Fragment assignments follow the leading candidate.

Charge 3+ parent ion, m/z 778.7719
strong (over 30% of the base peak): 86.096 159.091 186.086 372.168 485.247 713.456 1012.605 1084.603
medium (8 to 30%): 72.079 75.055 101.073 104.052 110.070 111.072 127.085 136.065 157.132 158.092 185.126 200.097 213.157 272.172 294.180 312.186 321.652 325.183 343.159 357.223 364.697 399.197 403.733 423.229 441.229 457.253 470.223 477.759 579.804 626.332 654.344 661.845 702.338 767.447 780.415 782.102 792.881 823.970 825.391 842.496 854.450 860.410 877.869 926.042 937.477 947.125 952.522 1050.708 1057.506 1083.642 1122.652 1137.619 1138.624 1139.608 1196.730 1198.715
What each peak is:
713.46  y7
842.50  y8
1012.61  y10
1083.64  y11
1196.73  y12
186.09  b2
372.17  b3
485.25  b4
158.09  a2
457.25  a4
470.22  int. PATEA
86.10  L/I immonium
101.07  Q immonium
159.09  W immonium
Candidate: GQWLPATEALAIAGLEPLTLAAK - 0.90
Modified residues: none | Formula: C108H176N26O31 | Monoisotopic mass: 2333.2995 Da | Intensity explained: 38% | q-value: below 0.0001 | Source protein: Histidine ammonia-lyase (hutH, Q88CZ7)

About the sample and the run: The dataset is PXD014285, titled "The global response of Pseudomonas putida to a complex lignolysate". Sample source (organism): Pseudomonas putida KT2440. Cell pellet proteins extracted, quantified by BioRad DC assay, reduced, alkylated, trypsin digested; 20 ug peptides analysed on Agilent 1290 UHPLC coupled to 6550 iFunnel Q-TOF. Experimental condition: strain: KT2440; material: cell pellet; time: 10 hours. Protein cleavage by trypsin. Acquired on 6550 iFunnel Q-TOF LC/MS.